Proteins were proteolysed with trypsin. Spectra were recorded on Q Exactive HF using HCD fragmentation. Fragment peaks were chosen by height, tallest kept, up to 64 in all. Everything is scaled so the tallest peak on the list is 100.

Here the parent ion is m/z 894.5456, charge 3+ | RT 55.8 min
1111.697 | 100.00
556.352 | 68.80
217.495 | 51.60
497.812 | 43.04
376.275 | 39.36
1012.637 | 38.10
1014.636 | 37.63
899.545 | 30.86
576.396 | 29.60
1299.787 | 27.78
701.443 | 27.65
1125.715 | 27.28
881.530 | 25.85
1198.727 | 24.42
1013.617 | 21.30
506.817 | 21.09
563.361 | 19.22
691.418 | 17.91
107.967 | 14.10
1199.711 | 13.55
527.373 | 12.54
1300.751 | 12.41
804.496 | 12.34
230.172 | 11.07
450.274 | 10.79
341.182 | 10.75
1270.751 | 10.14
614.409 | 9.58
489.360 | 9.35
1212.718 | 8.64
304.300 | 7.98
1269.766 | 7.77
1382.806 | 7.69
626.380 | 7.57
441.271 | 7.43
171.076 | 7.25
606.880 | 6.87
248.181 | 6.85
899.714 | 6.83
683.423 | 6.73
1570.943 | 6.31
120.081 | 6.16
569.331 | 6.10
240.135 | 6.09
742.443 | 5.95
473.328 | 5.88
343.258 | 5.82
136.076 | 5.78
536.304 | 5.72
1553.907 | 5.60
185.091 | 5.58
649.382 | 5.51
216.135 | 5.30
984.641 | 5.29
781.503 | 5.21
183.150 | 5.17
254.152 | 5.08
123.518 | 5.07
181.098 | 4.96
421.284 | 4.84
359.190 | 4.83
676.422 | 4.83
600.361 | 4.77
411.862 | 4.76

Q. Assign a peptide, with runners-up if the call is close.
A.
1. [TMT6plex]-LIASSPTLISGITSPPLLDSIK[TMT6plex]	99%

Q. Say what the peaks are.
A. 376.275: y1, 489.360: y2, 576.396: y3, 691.418: y4, 804.496: y5, 1014.636: y7, 1111.697: y8, 556.352: y8^2, 1198.727: y9, 1299.787: y10, 343.258: b1, 527.373: b3, 614.409: b4, 701.443: b5, 899.545: b7, 1012.637: b8, 1125.715: b9, 1212.718: b10, 1269.766: b11, 1570.943: b14, 683.423: b5-18, 881.530: b7-18, 421.284: int PPLL, 569.331: int PTLISG, 230.172: tag ion

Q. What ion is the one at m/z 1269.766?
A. The ion at m/z 1269.766 is b11, corresponding to the first 11 residues (LIASSPTLISG), charge 1+.